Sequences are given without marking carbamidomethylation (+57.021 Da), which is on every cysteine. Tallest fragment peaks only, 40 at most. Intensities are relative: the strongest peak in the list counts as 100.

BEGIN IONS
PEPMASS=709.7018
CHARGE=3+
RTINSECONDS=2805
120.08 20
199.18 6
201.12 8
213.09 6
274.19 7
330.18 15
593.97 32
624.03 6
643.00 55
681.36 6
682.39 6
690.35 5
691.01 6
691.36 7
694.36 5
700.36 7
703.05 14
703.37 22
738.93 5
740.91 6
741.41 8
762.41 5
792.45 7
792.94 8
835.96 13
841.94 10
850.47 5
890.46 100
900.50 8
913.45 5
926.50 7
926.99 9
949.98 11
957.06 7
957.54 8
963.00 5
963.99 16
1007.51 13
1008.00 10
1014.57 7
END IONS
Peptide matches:
1. LSFPSTNNLSMTFDGRLVK (confidence 60%)
2. none of these (confidence 40%)
Fragment annotation:
m/z 890.46: y(16)++
m/z 643.00: y(17)+++
m/z 593.97: y(16)+++
m/z 120.08: imm(F)
m/z 963.99: y(17)++
m/z 330.18: b(3)-H2O
m/z 1007.51: y(18)++
m/z 841.94: y(15)++
m/z 201.12: b(2)

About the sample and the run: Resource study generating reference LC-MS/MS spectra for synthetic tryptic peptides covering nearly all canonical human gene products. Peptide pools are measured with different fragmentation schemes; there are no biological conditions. Sample details: run type: standard. MS/MS fragmentation: HCD. No biological sample was used; the peptides were synthesised.